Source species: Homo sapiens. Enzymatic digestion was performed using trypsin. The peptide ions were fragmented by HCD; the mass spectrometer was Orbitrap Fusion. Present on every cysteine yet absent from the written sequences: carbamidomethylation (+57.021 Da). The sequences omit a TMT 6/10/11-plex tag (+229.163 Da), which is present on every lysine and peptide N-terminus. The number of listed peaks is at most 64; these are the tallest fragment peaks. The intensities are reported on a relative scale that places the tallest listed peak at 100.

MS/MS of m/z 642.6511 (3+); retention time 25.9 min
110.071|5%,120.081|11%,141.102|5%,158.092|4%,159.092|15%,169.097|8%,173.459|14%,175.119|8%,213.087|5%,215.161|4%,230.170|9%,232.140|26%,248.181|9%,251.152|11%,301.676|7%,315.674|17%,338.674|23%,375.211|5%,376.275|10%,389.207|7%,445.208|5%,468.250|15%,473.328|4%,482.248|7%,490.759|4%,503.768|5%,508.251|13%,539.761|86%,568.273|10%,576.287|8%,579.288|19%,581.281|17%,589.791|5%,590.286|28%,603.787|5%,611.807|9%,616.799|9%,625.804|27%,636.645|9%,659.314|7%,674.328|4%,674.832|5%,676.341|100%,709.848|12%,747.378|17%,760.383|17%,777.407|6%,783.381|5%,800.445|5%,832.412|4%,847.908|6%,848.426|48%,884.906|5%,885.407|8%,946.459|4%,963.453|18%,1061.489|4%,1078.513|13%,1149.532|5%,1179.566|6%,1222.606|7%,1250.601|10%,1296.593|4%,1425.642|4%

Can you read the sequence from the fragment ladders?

Neutral precursor mass: 1924.931 Da, from m/z 642.6511 at charge 3+.

y ladder, starting at 19.018 for water plus a proton, read from the C-terminus:
y1 175.119: +156.101 = R
y2 232.140: +57.021 = G
y4 508.251: +276.111 = maybe E + F; order not shown
y5 579.288: +71.037 = A
y6 676.341: +97.053 = P
y7 747.378: +71.037 = A
y8 848.426: +101.048 = T
y9 963.453: +115.027 = D
y10 1149.532: +186.079 = W
y11 1296.593: +147.061 = F
y12 1425.642: +129.049 = E
Step from the last y ion to MH+: 500.30 = maybe D + R, after taking off the terminal +229.16; order not shown

From the N-terminus, the b series, with one proton (1.007) as its origin:
b? 777.407: +776.400 = a gap, left open
b? 1078.513: +301.106 = maybe D + W; order not shown
b? 1179.566: +101.053 = T
b? 1250.601: +71.035 = A

Together the steps give [500.30]EFWDTAPA[276.111]GR, with each open stretch written as its mass.

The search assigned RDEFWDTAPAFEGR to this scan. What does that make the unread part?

[+229.1629]-RD weighs 500.291, for the gap of 500.30.
FE weighs 276.111, for the gap of 276.111.
Peptide mass: 1924.927 Da (calculated).

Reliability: almost certain
Assigned peaks: {"immonium F": 120.081, "int(AP-CO)": 141.102, "y1-NH3": 158.092, "immonium W": 159.092, "int(AP)": 169.097, "y1": 175.119, "whole tag": 230.170, "y2": 232.140, "b2++": 251.152, "b3++": 315.674, "y6++": 338.674, "b4++": 389.207, "int(PAFE)": 445.208, "b5++": 482.248, "y4": 508.251, "b6++": 539.761, "y5": 579.288, "b7-H2O++": 581.281, "b7++": 590.286, "b8-H2O++": 616.799, "b8++": 625.804, "precursor-H2O+++": 636.645, "y6-NH3": 659.314, "b9++": 674.328, "b9++ isotope": 674.832, "y6": 676.341, "b10++": 709.848, "y7": 747.378, "b4-NH3": 760.383, "b4": 777.407, "b11++": 783.381, "b12++": 847.908, "y8": 848.426, "b5-NH3": 946.459, "y9": 963.453, "b6-NH3": 1061.489, "b6": 1078.513, "y10": 1149.532, "b7": 1179.566, "a8": 1222.606, "b8": 1250.601, "y11": 1296.593, "y12": 1425.642}